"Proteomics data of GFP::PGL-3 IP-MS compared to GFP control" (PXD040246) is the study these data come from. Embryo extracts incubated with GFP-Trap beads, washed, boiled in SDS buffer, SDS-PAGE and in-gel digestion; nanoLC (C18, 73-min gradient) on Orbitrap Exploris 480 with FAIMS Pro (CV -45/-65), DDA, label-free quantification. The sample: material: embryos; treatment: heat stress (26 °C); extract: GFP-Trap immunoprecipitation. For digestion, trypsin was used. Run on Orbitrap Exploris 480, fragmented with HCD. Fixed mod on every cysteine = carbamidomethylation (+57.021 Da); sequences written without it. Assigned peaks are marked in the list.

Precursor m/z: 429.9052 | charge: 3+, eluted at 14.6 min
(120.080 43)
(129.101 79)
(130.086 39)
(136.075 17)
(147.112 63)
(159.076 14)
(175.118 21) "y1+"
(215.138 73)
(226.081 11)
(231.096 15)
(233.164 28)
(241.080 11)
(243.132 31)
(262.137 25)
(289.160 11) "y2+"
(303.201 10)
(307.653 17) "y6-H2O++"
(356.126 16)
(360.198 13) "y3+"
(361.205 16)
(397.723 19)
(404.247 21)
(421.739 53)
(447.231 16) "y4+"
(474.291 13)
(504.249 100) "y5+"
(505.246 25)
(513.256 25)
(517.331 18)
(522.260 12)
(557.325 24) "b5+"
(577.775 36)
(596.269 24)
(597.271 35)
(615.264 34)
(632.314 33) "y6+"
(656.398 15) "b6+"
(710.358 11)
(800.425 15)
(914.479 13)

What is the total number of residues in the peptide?
12 residues in total.

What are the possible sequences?
1. LKVSEVQGSANR (very high)

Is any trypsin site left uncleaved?
1 in total, after K2.

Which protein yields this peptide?
Intermediate filament protein ifb-1 (ifb-1, Q19289), residues 315 to 326.